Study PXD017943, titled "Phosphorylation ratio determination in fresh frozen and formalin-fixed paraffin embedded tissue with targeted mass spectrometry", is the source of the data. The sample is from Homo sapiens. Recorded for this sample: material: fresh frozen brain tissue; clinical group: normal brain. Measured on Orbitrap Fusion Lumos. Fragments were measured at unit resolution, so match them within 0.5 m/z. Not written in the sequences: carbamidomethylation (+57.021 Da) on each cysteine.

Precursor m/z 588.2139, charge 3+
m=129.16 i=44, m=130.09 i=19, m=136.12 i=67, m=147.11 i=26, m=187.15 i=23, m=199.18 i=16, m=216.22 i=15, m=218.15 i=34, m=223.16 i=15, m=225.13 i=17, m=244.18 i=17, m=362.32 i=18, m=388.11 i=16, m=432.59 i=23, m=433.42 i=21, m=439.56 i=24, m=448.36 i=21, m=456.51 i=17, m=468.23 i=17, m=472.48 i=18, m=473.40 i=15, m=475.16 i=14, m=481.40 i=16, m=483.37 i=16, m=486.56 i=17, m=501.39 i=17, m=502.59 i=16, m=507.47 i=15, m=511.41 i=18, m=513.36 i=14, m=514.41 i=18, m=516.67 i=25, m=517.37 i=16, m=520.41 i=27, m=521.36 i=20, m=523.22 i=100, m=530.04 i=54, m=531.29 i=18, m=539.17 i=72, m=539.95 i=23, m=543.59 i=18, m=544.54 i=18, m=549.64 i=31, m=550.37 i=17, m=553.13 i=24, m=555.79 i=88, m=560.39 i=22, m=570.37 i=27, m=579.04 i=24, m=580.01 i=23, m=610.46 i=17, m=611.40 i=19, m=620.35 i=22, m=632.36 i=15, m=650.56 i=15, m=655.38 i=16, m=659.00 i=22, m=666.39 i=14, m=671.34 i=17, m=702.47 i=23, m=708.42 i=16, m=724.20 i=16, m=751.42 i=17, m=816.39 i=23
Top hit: YSHSYLS(+79.97)DS(+79.97)DTEAK
Reliability: 60%
Also possible: YSHSYLS(+79.97)DSDT(+79.97)EAK (prob. 10%); YSHS(+79.97)YLS(+79.97)DSDTEAK (prob. 10%); YSHS(+79.97)YLSDS(+79.97)DTEAK (prob. 5%)
From protein: Unconventional myosin-XVIIIa (MYO18A, Q92614); Protein positions: 2035-2048
Ions assigned for the leading candidate: 147.11 -> y1; 218.15 -> y2; 448.36 -> y4; 388.11 -> b3; 475.16 -> b4; 517.37 -> b8 2+; 129.16 -> y1-H2O; 632.36 -> y6-H3PO4; 468.23 -> b8-H3PO4 2+; 223.16 -> a2; 751.42 -> b6 or y13-H3PO4 2+; 555.79 -> precursor-H3PO4 3+; 136.12 -> imm(Y)